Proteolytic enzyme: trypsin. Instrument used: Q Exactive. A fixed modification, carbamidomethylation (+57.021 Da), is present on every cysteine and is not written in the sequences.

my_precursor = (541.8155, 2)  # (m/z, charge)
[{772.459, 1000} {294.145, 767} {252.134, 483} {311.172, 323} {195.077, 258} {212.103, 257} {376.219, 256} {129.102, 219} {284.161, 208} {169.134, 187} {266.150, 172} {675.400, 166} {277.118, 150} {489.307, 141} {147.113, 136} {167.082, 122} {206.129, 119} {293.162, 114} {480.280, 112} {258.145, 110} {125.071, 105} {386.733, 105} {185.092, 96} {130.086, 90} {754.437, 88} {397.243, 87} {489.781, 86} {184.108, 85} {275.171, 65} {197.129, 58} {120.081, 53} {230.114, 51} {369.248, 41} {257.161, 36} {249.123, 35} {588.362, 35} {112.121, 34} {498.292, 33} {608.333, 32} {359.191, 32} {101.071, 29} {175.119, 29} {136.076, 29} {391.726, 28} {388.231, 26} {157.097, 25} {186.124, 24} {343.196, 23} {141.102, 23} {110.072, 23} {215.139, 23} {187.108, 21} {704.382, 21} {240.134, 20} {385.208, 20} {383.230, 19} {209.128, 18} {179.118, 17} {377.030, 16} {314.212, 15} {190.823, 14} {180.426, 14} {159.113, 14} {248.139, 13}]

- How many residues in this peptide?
  Residues: 10.

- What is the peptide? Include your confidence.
  1. NPVPSVLTQK: confident

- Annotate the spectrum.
  101.071: immonium Q
129.102: y1-H2O
130.086: y1-NH3
147.113: y1
157.097: internal-PS-CO
159.113: internal-SV-CO
167.082: internal-PS-H2O
169.134: internal-PV-CO
184.108: a2
185.092: internal-PS
187.108: internal-SV
195.077: b2-NH3
197.129: internal-PV
212.103: b2
215.139: internal-LT
230.114: internal-TQ
257.161: y2-H2O
258.145: y2-NH3
266.150: internal-VPS-H2O
275.171: y2
284.161: internal-VPS
293.162: b3-H2O
294.145: b3-NH3
311.172: b3
343.196: internal-LTQ
359.191: y3-NH3
376.219: y3
383.230: internal-VPSV
386.733: y7²⁺
397.243: internal-PSVL
480.280: internal-PVPSV
489.307: y4
498.292: internal-PSVLT
675.400: y6
772.459: y7

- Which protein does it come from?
  MFS transporter (TPE_1091, S5ZLZ5, Treponema pedis), residues 399 to 408.